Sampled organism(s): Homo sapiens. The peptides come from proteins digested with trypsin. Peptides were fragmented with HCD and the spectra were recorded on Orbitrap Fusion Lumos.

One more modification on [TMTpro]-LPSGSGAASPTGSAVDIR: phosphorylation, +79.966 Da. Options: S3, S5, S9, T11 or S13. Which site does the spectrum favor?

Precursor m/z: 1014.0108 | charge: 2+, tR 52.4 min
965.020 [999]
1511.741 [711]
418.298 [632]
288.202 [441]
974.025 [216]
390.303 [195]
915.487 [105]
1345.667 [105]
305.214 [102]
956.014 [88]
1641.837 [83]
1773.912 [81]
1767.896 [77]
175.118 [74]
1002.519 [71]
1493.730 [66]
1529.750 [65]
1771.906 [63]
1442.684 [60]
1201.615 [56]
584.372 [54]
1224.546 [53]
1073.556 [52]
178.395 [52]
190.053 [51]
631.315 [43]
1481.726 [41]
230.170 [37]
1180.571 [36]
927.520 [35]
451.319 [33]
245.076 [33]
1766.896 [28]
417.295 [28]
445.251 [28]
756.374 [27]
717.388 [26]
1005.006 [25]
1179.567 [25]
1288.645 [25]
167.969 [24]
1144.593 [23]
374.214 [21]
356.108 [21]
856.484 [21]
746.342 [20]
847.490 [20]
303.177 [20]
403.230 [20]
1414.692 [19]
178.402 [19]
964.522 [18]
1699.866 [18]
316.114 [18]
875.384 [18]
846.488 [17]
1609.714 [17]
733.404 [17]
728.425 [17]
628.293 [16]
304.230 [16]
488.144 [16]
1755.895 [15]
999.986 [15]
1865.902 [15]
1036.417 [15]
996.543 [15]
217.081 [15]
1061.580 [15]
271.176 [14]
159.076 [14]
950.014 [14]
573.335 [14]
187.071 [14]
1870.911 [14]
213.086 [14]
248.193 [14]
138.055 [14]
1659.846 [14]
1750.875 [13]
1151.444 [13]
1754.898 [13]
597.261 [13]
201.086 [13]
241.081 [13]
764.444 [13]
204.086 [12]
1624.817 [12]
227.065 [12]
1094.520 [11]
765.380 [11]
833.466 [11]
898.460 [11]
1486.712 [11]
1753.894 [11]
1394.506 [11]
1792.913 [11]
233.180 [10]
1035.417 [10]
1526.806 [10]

S3 fits y14 at 1288.645 and y15 at 1345.667; the alternative, S5, fails to. y10 at 1002.519, y13 at 1201.615 and y15 at 1345.667 can be matched with the modification on S3, but not with it on S9. Evidence: y9 at 915.487, y10 at 1002.519 and y15 at 1345.667. Fits S3. Does not fit T11. Position of the modification: S3. Written out: [TMTpro]-LPS[Phospho]GSGAASPTGSAVDIR.

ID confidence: very high, 99%
Fragment annotation:
159.08,AS internal
175.12,y1
271.18,y2-17
288.20,y2
305.21,cleaved tag
390.30,a1
403.23,y3
418.30,b1
573.34,y5
584.37,b3-98
717.39,y7
728.43,b5-98
756.37,y17-98^2+
856.48,b7-98
898.46,y9-17
915.49,y9
927.52,b8-98
965.02,prec-98^2+
1002.52,y10
1005.01,prec-18^2+
1073.56,y11
1094.52,b9-18
1144.59,y12
1201.62,y13
1288.65,y14
1345.67,y15
1414.69,y16-98
1511.74,y17-98
1526.81,b15-98
1609.71,y17
1641.84,b16-98